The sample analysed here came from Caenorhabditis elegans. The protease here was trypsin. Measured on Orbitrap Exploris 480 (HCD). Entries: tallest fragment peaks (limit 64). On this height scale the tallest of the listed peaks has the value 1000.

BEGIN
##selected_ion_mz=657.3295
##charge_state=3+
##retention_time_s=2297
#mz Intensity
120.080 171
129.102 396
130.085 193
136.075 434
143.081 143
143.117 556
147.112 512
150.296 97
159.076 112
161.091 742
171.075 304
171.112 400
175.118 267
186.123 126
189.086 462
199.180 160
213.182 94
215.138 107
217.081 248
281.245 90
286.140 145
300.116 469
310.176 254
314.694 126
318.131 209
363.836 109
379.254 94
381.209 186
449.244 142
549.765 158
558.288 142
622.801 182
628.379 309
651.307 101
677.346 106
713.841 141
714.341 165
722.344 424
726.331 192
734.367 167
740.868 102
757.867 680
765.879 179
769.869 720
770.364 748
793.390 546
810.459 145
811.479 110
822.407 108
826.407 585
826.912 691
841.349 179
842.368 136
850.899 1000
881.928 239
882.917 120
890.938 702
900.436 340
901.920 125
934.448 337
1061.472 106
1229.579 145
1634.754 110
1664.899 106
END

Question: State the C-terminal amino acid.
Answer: R, arginine.

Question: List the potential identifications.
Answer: GLVDAAQAEW(+31.99)PGDSRPLR
Match probability: 90%

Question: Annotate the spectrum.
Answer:
  143.117 a2
  171.112 b2
  175.118 y1
  286.140 int VDA
  314.694 y5^2
  449.244 y8^2
  549.765 y9-NH3^2
  558.288 y9^2
  622.801 y10^2
  628.379 y5
  713.841 y12-NH3^2
  714.341 y12-NH3^2 13C
  722.344 y12^2
  757.867 y13^2
  793.390 y14^2
  850.899 y15^2
  900.436 y16^2

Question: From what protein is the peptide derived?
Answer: NUP160 middle TPR domain-containing protein (npp-6, Q8T8M4), residues 1375 to 1392.

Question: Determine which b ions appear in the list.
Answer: b2.